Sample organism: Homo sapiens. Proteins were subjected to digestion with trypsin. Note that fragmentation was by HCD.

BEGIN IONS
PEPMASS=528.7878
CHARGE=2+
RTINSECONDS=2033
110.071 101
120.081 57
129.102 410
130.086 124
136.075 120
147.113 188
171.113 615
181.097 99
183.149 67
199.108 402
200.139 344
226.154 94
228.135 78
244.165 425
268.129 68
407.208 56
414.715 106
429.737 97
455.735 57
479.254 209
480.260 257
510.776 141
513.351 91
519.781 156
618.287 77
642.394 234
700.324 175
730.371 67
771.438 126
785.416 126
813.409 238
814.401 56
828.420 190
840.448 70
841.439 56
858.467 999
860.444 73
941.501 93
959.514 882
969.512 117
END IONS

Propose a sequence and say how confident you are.
PTSEERIPK - secure, 99%

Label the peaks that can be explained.
y(1) 147.11 | y(2) 244.17 | y(4) 513.35 | y(5) 642.39 | y(6) 771.44 | y(7) 858.47 | y(7)^2 429.74 | y(8) 959.51 | y(8)^2 480.26 | b(2) 199.11 | b(6) 700.32 | b(7) 813.41 | b(7)^2 407.21 | b(8)^2 455.74 | y(1)-18 129.10 | y(1)-17 130.09 | y(2)-18 226.15 | y(7)-17 841.44 | y(8)-18 941.50 | b(2)-18 181.10 | b(3)-18 268.13 | a(2) 171.11 | a(7) 785.42 | p-18^2 519.78